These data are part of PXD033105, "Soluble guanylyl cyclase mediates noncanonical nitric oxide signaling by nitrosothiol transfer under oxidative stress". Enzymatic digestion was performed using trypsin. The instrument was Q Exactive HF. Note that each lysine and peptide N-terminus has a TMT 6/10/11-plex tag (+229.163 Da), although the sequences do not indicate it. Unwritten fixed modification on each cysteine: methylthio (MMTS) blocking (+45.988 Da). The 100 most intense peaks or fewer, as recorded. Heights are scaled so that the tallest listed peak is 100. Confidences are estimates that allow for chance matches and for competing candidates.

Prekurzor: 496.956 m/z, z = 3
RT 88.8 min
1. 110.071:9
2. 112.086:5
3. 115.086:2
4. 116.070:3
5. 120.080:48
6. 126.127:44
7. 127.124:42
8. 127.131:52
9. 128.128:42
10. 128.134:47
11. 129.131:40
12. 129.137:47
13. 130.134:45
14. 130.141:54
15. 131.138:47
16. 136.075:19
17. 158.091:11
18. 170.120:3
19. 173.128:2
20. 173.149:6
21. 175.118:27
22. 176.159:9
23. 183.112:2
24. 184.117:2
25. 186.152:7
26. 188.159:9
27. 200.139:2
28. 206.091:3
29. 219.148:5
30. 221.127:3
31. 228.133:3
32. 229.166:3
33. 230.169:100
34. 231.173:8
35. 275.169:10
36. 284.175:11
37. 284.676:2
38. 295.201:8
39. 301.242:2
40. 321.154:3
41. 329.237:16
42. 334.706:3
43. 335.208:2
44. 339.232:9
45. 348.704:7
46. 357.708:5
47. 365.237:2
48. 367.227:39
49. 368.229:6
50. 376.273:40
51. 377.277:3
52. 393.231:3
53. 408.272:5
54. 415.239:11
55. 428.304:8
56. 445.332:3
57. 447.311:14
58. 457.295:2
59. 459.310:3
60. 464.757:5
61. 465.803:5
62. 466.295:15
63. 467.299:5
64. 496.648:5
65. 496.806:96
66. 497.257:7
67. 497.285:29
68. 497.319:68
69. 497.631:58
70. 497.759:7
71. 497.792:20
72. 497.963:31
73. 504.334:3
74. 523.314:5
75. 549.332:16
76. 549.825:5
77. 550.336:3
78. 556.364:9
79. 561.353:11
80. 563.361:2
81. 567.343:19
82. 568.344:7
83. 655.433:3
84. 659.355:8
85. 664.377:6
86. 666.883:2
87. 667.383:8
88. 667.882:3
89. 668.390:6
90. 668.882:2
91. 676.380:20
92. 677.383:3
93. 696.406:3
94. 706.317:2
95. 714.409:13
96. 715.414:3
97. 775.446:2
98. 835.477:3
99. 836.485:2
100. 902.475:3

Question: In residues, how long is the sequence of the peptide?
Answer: Residue count: 9.

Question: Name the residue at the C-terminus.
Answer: Lysine (K).

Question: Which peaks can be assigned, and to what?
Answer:
376.27 → y1
447.31 → y2
561.35 → y3
676.38 → y4
775.45 → y5
367.23 → b1
466.30 → b2
567.34 → b3
284.18 → b3²⁺
714.41 → b4
357.71 → b4²⁺
464.76 → b6²⁺
659.36 → y4-NH3
549.33 → b3-H2O
275.17 → b3-H2O²⁺
696.41 → b4-H2O
348.70 → b4-H2O²⁺
339.23 → a1
110.07 → immonium H
120.08 → immonium F
230.17 → intact tag
126.13 → tag reporter
127.12 → tag reporter
127.13 → tag reporter
128.13 → tag reporter
128.13 → tag reporter
129.13 → tag reporter
129.14 → tag reporter
130.13 → tag reporter
130.14 → tag reporter
131.14 → tag reporter
231.17 → intact tag 13C
284.68 → b3²⁺ 13C
368.23 → b1 13C
377.28 → y1 13C
467.30 → b2 13C
550.34 → b3-H2O 13C
568.34 → b3 13C
677.38 → y4 13C
715.41 → b4 13C

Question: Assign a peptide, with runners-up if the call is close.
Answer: HVTFVDNAK - high

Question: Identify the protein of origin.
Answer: Ubiquitin-like modifier-activating enzyme ATG7 (Atg7, Q9D906, Mus musculus), residues 377 to 385; number of other genes with the same peptide: 1.